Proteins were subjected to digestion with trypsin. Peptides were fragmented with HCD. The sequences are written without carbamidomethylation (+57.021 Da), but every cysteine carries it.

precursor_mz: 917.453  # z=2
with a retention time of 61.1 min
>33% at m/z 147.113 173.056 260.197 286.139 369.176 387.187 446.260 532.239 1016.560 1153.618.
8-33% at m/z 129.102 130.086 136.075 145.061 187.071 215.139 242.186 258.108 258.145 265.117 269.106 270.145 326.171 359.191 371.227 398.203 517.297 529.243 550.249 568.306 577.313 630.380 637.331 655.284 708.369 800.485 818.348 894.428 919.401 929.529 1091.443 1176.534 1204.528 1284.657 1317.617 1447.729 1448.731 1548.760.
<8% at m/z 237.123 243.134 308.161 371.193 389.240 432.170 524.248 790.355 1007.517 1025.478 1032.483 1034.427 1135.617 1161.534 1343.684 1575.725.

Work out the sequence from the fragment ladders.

For precursor m/z 917.453 and charge 2+: neutral mass 1832.891 Da.

y series, read from the C-terminus, starting from water plus a proton (19.018):
y1 147.113: +128.095 = K
y2 260.197: +113.084 = L/I
y3 389.240: +129.043 = E
y4 446.260: +57.020 = G
y5 517.297: +71.037 = A
y6 630.380: +113.083 = L/I
y8 800.485: +170.105 = a gap (could be A + V, or G + L/I, in either order)
y9 929.529: +129.044 = E
y10 1016.560: +87.031 = S
y11 1153.618: +137.058 = H
y12 1284.657: +131.039 = M
y13 1447.729: +163.072 = Y
y14 1548.760: +101.031 = T
Taking the last y ion from MH+ leaves 285.14 = a gap (could be E + R, or V + W, in either order)

b ladder as read from the N-terminus, with a proton (1.007) as the base:
b(n) 173.056: +172.049 = a gap (could be D + G, in either order)
b(n) 286.139: +113.083 = L/I
b(n) 387.187: +101.048 = T
b(n) 550.249: +163.062 = Y
b(n) 818.348: +268.099 = a gap (could be H + M, in either order)
b(n) 1034.427: +216.079 = a gap (could be D + T, or E + S, in either order)
b(n) 1091.443: +57.016 = G
b(n) 1204.528: +113.085 = L/I
b(n) 1317.617: +113.089 = L/I

From these steps alone: {172.049}LTYMHSEGLLAGELK. Read L as L or I.

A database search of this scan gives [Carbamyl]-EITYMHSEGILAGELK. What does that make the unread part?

172.049 Da is [Carbamyl]-E, whose residues add up to 172.048.
Its calculated mass is 1832.898 Da, and the precursor gives 1832.891.

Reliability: 99%
Peak assignments: 129.102 (y1-H2O), 130.086 (y1-NH3), 136.075 (imm. Y), 145.061 (a1), 147.113 (y1), 173.056 (b1), 187.071 (internal EG), 215.139 (internal IT), 237.123 (internal TY-CO), 242.186 (y2-H2O), 243.134 (internal EL), 258.108 (internal AGE), 258.145 (a2), 260.197 (y2), 265.117 (internal TY), 269.106 (internal MH), 286.139 (b2), 359.191 (a3), 369.176 (b3-H2O), 371.193 (internal LAGE), 371.227 (y3-H2O), 387.187 (b3), 389.240 (y3), 432.170 (internal YMH), 446.260 (y4), 517.297 (y5), 532.239 (b4-H2O), 550.249 (b4), 568.306 (y11-H2O++), 577.313 (y11++), 630.380 (y6), 790.355 (a6), 800.485 (y8), 818.348 (b6), 929.529 (y9), 1016.560 (y10), 1034.427 (b8), 1091.443 (b9), 1135.617 (y11-H2O), 1153.618 (y11), 1176.534 (a10), 1204.528 (b10), 1284.657 (y12), 1317.617 (b11), 1447.729 (y13), 1448.731 (y13 M+1), 1548.760 (y14)